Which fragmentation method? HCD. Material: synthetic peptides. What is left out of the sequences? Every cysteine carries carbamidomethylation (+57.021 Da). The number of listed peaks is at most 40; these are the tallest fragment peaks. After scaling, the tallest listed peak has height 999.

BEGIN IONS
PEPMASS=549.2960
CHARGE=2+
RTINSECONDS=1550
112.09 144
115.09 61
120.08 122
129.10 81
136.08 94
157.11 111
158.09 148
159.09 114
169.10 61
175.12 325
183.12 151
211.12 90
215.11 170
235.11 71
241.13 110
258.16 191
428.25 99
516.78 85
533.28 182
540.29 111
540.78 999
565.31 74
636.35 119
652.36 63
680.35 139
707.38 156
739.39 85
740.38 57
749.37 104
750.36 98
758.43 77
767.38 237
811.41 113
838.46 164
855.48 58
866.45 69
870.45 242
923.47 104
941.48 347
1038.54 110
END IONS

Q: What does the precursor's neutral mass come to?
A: 1096.577 Da, calculated as (m/z − 1.00728) × 2.

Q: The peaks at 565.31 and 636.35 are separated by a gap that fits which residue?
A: Delta = 71.04; match: alanine (A) (residue mass 71.04).

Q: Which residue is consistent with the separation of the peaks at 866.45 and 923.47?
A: The separation is 57.02, consistent with glycine (G) at residue mass 57.02.

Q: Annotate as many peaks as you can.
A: 175.12: y1; 565.31: y5; 636.35: y6; 707.38: y7; 870.45: y8; 941.48: y9; 533.28: b5; 680.35: b6; 767.38: b7; 866.45: b8; 923.47: b9; 157.11: y1-H2O; 158.09: y1-NH3; 215.11: y2-NH3; 211.12: b2-NH3; 749.37: b7-H2O; 750.36: b7-NH3; 652.36: a6; 739.39: a7; 838.46: a8; 540.29: parent-H2O^2; 540.78: parent-NH3^2; 235.11: internal AY; 112.09: imm R-NH3; 120.08: imm F; 136.08: imm Y

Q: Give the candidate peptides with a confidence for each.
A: RAYAAFSVGR
How sure: 0.99

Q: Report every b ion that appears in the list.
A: b5, b6, b7, b8 and b9.

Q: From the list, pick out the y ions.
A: y1, y5, y6, y7, y8 and y9.

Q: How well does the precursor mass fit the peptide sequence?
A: The expected m/z is 549.2962, making the error -0.3 ppm.

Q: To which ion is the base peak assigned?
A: m/z 540.78 is identified as parent-NH3^2, representing the whole peptide after loss of ammonia.